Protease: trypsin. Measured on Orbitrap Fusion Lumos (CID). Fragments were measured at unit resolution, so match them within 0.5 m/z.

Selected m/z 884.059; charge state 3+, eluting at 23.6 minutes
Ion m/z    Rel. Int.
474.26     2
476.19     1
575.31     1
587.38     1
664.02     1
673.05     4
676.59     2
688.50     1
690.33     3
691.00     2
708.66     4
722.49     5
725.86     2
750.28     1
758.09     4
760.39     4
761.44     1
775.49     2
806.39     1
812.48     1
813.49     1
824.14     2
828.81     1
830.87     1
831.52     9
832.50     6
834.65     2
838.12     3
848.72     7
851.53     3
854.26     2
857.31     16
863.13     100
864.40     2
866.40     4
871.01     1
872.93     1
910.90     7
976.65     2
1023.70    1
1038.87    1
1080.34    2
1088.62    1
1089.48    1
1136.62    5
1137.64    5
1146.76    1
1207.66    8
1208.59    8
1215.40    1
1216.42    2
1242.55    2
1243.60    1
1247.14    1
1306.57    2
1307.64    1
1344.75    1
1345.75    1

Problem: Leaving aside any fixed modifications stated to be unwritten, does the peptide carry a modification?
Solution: Yes, the peptide is modified: a TMT 6/10/11-plex tag on the N-terminus, carbamidomethylation on C8, oxidation on M9 and carbamidomethylation on C13.

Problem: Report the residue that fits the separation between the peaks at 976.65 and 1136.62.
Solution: The two peaks differ by 159.97; this matches cysteine (C) with carbamidomethylation, residue mass 160.03.

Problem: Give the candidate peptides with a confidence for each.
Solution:
  (tmt)-ESEGQAPC(cam)M(ox)AHAC(cam)NSSTLGGQGR [99%]

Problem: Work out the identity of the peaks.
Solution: 474.26 = y5; 673.05 = y13++; 708.66 = y14++; 722.49 = b11++; 758.09 = b12++; 760.39 = b5; 761.44 = b5 13C; 775.49 = y8; 831.52 = b6; 832.50 = b6 13C; 838.12 = b13++; 976.65 = y10; 1136.62 = y11; 1207.66 = y12; 1208.59 = y12 13C; 1306.57 = b10; 1307.64 = b10 13C

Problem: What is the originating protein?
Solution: Transcription termination factor 1 (TTF1, Q15361), residues 880 to 902.

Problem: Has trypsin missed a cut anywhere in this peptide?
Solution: There are none.